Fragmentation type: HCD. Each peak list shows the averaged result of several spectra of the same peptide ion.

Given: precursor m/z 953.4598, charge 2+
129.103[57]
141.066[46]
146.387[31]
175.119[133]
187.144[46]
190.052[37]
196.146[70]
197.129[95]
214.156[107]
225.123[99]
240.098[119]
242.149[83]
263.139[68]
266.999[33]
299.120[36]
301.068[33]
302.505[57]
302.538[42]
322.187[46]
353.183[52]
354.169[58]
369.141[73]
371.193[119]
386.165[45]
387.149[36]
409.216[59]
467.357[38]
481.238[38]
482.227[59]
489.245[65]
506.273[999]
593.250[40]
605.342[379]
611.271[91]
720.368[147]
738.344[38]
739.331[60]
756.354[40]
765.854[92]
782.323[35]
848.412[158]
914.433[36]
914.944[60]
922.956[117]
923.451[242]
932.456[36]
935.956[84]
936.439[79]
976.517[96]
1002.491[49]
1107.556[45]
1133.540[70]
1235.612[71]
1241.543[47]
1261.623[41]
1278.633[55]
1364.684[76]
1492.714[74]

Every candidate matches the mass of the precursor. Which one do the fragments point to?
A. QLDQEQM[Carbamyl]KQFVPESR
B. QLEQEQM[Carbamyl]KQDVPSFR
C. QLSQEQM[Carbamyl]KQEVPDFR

B, QLEQEQM[Carbamyl]KQDVPSFR.

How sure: almost certain
Identified fragments: 175.12 is y1+ +R | 322.19 is y2+ +F | 409.22 is y3+ +S | 506.27 is y4+ +P | 605.34 is y5+ +V | 720.37 is y6+ +D | 976.52 is y8+ +KQ | 1278.63 is y10+ +QM[Carbamyl] | 242.15 is b2+ +QL | 371.19 is b3+ +E | 756.35 is b6+ +QEQ | 489.25 is y4-NH3+ | 1133.54 is y9-NH3+ | 225.12 is b2-NH3+ | 353.18 is b3-H2O+ | 354.17 is b3-NH3+ | 481.24 is b4-H2O+ | 482.23 is b4-NH3+ | 611.27 is b5-NH3+ | 738.34 is b6-H2O+ | 739.33 is b6-NH3+ | 214.16 is a2+ | 197.13 is internal-VP | 369.14 is internal-EQE-H2O | 386.17 is internal-QEQ | 387.15 is internal-EQE